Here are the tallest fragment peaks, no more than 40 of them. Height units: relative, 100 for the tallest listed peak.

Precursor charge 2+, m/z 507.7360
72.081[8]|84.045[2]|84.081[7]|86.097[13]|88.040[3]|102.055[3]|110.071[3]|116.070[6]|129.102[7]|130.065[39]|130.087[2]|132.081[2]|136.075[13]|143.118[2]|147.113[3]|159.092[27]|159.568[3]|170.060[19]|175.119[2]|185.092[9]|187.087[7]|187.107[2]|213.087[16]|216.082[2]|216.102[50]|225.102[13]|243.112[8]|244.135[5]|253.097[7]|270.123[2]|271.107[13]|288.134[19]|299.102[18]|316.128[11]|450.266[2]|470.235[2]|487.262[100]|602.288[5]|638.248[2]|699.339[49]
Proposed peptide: WEPDPQRS
Match confidence: 0.70
Observed mass: 1013.457 Da
Ion assignments:
72.081[8] ?|84.045[2] immonium E-H2O|84.081[7] ?|86.097[13] ?|88.040[3] y_1-H2O|102.055[3] immonium E|110.071[3] ?|116.070[6] ?|129.102[7] ?|130.065[39] ?|130.087[2] ?|132.081[2] ?|136.075[13] ?|143.118[2] ?|147.113[3] ?|159.092[27] immonium W|159.568[3] ?|170.060[19] ?|175.119[2] ?|185.092[9] int PD-CO|187.087[7] ?|187.107[2] ?|213.087[16] int PD|216.082[2] ?|216.102[50] ?|225.102[13] ?|243.112[8] ?|244.135[5] y_4(2+)|253.097[7] ?|270.123[2] ?|271.107[13] ?|288.134[19] a_2|299.102[18] ?|316.128[11] b_2|450.266[2] ?|470.235[2] y_4-NH3|487.262[100] y_4|602.288[5] y_5|638.248[2] ?|699.339[49] y_6

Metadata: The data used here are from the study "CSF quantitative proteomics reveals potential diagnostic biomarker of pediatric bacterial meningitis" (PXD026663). Species sampled: Homo sapiens. Sample details: material: cerebrospinal fluid. The digest was prepared with trypsin. Note that the instrument was Q Exactive. Fragments with a clear isotope pattern were recalculated as singly charged ions.